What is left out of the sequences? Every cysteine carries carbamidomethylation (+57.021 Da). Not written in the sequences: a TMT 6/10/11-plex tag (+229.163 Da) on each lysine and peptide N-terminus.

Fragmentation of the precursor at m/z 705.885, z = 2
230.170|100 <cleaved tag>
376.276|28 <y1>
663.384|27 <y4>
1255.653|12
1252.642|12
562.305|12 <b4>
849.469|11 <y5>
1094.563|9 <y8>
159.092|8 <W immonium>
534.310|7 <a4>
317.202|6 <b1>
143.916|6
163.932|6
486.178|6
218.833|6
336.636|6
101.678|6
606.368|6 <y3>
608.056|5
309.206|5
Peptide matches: {"SSGTWGTEK": "99%"}
Mods: only the fixed ones
Matched intensity: 76%
Backbone bonds with an ion: 5 of 8
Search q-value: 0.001
Source protein: Centrosomal protein of 192 kDa (CEP192, Q8TEP8)
Observed mass: 1409.755 Da

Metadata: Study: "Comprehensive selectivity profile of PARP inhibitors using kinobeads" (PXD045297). The origin of the sample is Homo sapiens. Kinobeads competition pull-down with PARP inhibitors (olaparib, talazoparib, niraparib) in a lysate mix of human cell lines and placenta, in a 9-point dose-response with TMT quantification. The aim is to find kinase off-targets of each inhibitor. Conditions of this sample: material: lysate mix of HEK293, K-562, HepG2 cells and placenta; method: kinobeads pull-down, TMT labelled. The enzyme used for digestion was trypsin.